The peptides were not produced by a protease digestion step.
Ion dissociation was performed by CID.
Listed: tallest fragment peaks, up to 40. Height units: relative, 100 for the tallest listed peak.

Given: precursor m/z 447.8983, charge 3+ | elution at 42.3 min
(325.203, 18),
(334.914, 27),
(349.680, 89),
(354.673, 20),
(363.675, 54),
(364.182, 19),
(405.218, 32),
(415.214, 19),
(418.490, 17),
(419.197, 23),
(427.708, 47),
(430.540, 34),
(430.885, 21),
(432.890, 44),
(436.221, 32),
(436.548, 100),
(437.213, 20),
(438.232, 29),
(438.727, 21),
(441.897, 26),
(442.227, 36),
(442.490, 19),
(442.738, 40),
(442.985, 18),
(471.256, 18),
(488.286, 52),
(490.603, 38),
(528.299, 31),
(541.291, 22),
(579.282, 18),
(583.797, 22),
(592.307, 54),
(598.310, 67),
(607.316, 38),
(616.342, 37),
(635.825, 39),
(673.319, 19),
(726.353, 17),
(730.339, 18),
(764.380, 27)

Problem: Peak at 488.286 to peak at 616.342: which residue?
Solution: A difference of 128.056 is observed; it matches glutamine (Q), residue mass 128.059.

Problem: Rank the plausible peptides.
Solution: ASKEYFQKVNQ - 99%

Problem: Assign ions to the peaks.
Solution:
488.286,y4
616.342,y5
592.307,y9^2+
635.825,y10^2+
579.282,b5
726.353,b6
363.675,b6^2+
427.708,b7^2+
541.291,b9^2+
598.310,b10^2+
471.256,y4-17
583.797,y9-17^2+
354.673,b6-18^2+
419.197,b7-17^2+
441.897,prec-18^3+
442.227,prec-17^3+

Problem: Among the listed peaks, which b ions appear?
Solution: b5, b6, b7, b9 and b10.

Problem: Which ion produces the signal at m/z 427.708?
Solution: The ion at m/z 427.708 is b7^2+, corresponding to the first 7 residues (ASKEYFQ), charge 2+.

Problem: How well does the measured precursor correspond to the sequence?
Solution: Referenced to the computed m/z of 447.8981, the error is +0.5 ppm.

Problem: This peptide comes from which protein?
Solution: Thioredoxin-dependent peroxide reductase, mitochondrial (PRDX3, P30048), residues 246 to 256.